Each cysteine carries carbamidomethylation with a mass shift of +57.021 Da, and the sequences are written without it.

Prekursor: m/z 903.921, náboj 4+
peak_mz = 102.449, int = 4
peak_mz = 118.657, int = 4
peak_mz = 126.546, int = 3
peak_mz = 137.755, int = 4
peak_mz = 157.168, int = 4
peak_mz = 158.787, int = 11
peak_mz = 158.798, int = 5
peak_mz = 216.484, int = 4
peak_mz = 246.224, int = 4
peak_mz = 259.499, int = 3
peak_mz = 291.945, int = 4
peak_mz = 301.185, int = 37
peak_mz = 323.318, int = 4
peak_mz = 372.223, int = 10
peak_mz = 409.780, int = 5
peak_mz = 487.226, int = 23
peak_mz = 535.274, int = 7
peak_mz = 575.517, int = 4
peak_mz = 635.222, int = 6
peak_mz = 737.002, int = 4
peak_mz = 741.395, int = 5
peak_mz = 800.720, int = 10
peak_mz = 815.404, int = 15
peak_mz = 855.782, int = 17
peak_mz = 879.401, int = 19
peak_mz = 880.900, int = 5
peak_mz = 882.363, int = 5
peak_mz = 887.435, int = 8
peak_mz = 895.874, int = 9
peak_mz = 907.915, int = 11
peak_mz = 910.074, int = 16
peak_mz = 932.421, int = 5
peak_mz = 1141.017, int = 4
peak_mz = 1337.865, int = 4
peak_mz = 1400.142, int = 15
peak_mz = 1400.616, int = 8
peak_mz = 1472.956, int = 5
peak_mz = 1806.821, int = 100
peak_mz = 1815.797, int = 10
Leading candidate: SRQDPGTDRTEDSGLAAGPPEAAGENFAPCSVAPGK (tentative)
Ions assigned: 301.19 (y3+); 372.22 (y4+); 815.40 (y8+); 487.23 (b4+); 879.40 (b17++); 907.92 (b18++); 737.00 (b22+++); 1806.82 (parent++)

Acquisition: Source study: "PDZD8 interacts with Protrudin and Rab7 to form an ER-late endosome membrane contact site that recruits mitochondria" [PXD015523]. Source species: Homo sapiens. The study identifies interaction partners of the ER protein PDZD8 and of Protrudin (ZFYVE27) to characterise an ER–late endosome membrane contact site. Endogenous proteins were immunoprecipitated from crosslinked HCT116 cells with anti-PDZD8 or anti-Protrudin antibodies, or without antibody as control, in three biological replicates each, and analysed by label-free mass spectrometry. DSP-crosslinked HCT116 lysates; antibody pull-down on protein G magnetic beads, on-column trypsin digestion, C18 StageTips; 50 cm PepMap column, 140 min gradient, Q Exactive Plus, data-dependent top-10 HCD; MaxQuant/Andromeda peak lists. Protease: trypsin. Spectrometer: Q Exactive Plus. Fragments with a clear isotope pattern were recalculated as singly charged ions.